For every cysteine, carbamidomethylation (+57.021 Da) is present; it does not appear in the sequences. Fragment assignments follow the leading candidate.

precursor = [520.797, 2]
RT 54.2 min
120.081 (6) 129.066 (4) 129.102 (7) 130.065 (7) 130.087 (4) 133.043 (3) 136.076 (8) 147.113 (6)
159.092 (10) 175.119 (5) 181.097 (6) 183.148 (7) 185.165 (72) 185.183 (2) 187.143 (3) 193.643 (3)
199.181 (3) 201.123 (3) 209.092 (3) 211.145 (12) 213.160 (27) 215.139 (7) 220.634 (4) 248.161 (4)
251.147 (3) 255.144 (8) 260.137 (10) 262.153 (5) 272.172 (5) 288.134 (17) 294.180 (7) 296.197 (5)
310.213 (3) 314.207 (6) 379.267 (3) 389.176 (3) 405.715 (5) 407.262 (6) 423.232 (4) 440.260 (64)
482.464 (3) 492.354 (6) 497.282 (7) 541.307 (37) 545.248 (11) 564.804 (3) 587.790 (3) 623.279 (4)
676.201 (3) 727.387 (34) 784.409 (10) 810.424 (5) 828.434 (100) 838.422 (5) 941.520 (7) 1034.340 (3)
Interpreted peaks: y1 +R at 175.119, y2 +P at 272.172, y4 +PA at 440.260, y4^2+ at 220.634, y5 +T at 541.307, y6 +W at 727.387, y7 +T at 828.434, y8 +I at 941.520, b2 +VI at 213.160, b3 +T at 314.207, y2-17 at 255.144, y4-17 at 423.232, y5-18^2+ at 262.153, y7-18 at 810.424, y7-18^2+ at 405.715, b3-18 at 296.197, a2 at 185.165, IT-28 internal at 187.143, IT internal at 215.139, TW-28 internal at 260.137, TW internal at 288.134, W immonium at 159.092
Possible sequences: {"VITWTPAPR": "99%"}
PTMs: none; Molecular formula: C49H77N13O12; Calculated monoisotopic mass: 1039.5815 Da; Share of listed intensity explained: 72%; Backbone bonds with an ion: 7 of 8; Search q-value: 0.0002; Taxon: Homo sapiens; Precursor neutral mass: 1039.579 Da; Residues whose order the peaks leave open: P6-A7

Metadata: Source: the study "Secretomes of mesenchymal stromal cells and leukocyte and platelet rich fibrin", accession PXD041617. The sample was sourced from Homo sapiens. Conditions of this sample: material: L-PRF conditioned medium; extract: conditioned medium, 3 kDa ultrafiltration. The protease here was trypsin. Fragmentation: HCD; instrument: LTQ Orbitrap Elite.